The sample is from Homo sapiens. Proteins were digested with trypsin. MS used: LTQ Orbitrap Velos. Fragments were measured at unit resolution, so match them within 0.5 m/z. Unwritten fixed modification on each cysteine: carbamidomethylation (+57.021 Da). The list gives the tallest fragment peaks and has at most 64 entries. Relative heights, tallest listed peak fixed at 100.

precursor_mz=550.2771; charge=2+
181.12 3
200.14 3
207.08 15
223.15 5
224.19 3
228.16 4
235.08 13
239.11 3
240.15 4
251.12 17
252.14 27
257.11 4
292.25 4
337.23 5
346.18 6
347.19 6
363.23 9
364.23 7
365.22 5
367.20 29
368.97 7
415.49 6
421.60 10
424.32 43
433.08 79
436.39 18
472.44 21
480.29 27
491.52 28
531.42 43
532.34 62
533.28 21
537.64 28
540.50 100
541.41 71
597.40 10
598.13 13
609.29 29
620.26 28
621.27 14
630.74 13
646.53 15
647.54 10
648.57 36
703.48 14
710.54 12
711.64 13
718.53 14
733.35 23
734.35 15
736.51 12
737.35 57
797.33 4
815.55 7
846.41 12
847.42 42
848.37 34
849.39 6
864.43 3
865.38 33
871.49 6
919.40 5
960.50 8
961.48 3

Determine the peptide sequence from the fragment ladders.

Precursor neutral mass is 1098.540 Da (m/z 550.2771, charge state 2+).

Start at 19.018 (water plus a proton) and follow the y series from the C-terminus:
y(n) 181.12: +162.10 = residues left unassigned
y(n) 252.14: +71.02 = A
y(n) 367.20: +115.06 = D
y(n) 480.29: +113.09 = L/I
y(n) 609.29: +129.00 = E
y(n) 737.35: +128.06 = K/Q
y(n) 865.38: +128.03 = K/Q
The whole peptide (MH+) lies 234.17 above the last y ion, matching a gap that may be A + Y, or F + S, or H + P, or M(+15.99) + S (this step gives no order)

b ions read from the N-terminal end; the starting point is a proton (1.007):
b2 235.08: +234.07 = a gap that may be A + Y, or F + S, or H + P, or M(+15.99) + S (this step gives no order)
b3 363.23: +128.15 = K/Q
b5 620.26: +257.03 = a gap that may be A + W, or C(+57.02) + P, or E + K/Q, or R + T (this step gives no order)
b6 733.35: +113.09 = L/I
b(n) 919.40: +186.05 = a gap that may be W, or A + D, or E + G, or S + V (this step gives no order)
From the end of the b ladder to the whole peptide (MH+, less water): 162.14 = residues left unassigned

Combined: [234.07](K/Q)(K/Q)ELDA[162.10]. These steps give only the mass of each gap. Any L could be I.

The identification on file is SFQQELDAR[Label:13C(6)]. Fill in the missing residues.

234.07: SF, 234.100 by calculation
162.10: R[Label:13C(6)], 162.121 by calculation
Calculated mass 1098.540 Da; observed 1098.540 Da.

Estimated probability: 99%
Peak labels:
  181.12 y1
  252.14 y2
  367.20 y3
  480.29 y4
  609.29 y5
  737.35 y6
  865.38 y7
  433.08 y7++
  235.08 b2
  363.23 b3
  620.26 b5
  733.35 b6
  919.40 b8
  346.18 b3-NH3
  207.08 a2
  621.27 b5 iso1